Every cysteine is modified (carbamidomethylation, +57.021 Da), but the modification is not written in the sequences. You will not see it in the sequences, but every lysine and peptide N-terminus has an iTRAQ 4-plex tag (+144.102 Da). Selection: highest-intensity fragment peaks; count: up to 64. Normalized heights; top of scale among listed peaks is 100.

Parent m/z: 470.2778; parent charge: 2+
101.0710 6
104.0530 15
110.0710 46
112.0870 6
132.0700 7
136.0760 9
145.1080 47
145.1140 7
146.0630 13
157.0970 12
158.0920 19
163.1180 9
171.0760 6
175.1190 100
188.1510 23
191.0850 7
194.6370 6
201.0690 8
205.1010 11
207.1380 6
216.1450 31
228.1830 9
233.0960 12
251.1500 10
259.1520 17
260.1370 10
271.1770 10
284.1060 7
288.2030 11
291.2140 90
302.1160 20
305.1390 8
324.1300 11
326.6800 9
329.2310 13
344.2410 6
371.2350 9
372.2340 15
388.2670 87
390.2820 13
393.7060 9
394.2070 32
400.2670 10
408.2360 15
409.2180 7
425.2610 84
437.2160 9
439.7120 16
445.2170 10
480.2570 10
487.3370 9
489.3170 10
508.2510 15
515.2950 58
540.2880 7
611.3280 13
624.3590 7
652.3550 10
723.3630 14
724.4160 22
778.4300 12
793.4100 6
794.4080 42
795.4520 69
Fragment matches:
* 110.0710 = imm(H)
* 112.0870 = imm(R-NH3)
* 145.1080 = whole tag
* 158.0920 = y1-NH3+
* 175.1190 = y1+
* 188.1510 = a1+
* 216.1450 = b1+
* 271.1770 = y2-NH3+
* 288.2030 = y2+
* 324.1300 = internal ADH
* 326.6800 = b5++
* 329.2310 = b2+
* 400.2670 = b3+
* 408.2360 = y3-NH3+
* 425.2610 = y3+
* 437.2160 = internal IADH
* 515.2950 = b4+
* 540.2880 = y4+
* 611.3280 = y5+
* 624.3590 = a5+
* 652.3550 = b5+
* 724.4160 = y6+
Putative peptide: AIADHIR
P(correct): 0.99
Mods: only the fixed ones; Elemental formula: C38[13C]3H70N13[15N]O11; Theoretical neutral mass: 938.5419 Da; Error: -1.0 ppm; Share of listed intensity explained: 45%; Cleavages seen: 6 of 6; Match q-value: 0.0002; Protein: Malate dehydrogenase, cytoplasmic (Mdh1, P14152); Location: 249-255; Measured neutral mass: 938.541 Da; Order taken from the database: none

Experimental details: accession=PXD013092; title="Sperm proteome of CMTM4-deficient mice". The analysed material came from Mus musculus. Sample conditions: material: sperm; itraq mix: Cmtm4 knockout and wild type. Protein cleavage by trypsin. The data come from Q Exactive.